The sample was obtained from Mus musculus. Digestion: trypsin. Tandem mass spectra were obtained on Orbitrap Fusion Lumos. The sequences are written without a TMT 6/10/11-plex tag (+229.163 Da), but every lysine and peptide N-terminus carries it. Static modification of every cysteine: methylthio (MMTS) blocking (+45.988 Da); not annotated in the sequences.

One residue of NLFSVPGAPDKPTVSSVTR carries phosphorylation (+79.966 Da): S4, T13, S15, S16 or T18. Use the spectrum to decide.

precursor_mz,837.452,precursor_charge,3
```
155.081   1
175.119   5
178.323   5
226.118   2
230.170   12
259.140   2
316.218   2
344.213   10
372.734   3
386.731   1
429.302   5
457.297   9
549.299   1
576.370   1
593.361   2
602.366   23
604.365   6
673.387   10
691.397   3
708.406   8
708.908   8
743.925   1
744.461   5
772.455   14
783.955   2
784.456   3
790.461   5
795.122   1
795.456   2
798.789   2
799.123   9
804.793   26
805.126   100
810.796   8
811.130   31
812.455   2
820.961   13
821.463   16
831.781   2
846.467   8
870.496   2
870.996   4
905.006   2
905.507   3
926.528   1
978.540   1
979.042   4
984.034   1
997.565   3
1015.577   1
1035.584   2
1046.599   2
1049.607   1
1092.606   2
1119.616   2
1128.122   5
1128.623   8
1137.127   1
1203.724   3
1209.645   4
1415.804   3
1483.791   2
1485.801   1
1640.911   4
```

The modification lies on S4, hence NLFS(+79.97)VPGAPDKPTVSSVTR. The ion evidence from y9^2+ at 602.366, y14^2+ at 820.961 and y8 at 846.467 matches a modified S4 and not a modification on T13. There is a fit between y9^2+ at 602.366, y14^2+ at 820.961 and y8 at 846.467 and S4, and none between y9^2+ at 602.366, y14^2+ at 820.961 and y8 at 846.467 and S15. What is seen for y9^2+ at 602.366, y14^2+ at 820.961 and y8 at 846.467 fits S4 and does not fit S16.

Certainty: confident
Labelled peaks: 155.081 [int(PG)], 175.119 [y1], 226.118 [int(PGA)], 230.170 [whole tag], 259.140 [y2-NH3], 316.218 [a1], 344.213 [b1], 429.302 [a2], 457.297 [b2], 549.299 [y5], 576.370 [a3], 593.361 [y9-H2O^2+], 602.366 [y9^2+], 604.365 [b3], 673.387 [b4-H3PO4], 708.406 [y11^2+], 708.908 [y11^2+ isotope], 743.925 [y12^2+], 772.455 [b5-H3PO4], 783.955 [b11-H3PO4^2+], 784.456 [b11-H3PO4^2+ isotope], 795.456 [int(PGAPDK)], 804.793 [prec-H3PO4^3+], 812.455 [y14-NH3^2+], 820.961 [y14^2+], 821.463 [y14^2+ isotope], 831.781 [prec-NH3^3+], 846.467 [y8], 870.496 [y15^2+], 870.996 [y15^2+ isotope], 905.006 [y16-H3PO4^2+], 905.507 [y16-H3PO4^2+ isotope], 926.528 [b7-H3PO4], 978.540 [y17-H3PO4^2+], 997.565 [b8-H3PO4], 1203.724 [y9], 1209.645 [b10-H3PO4], 1415.804 [y11], 1640.911 [y14]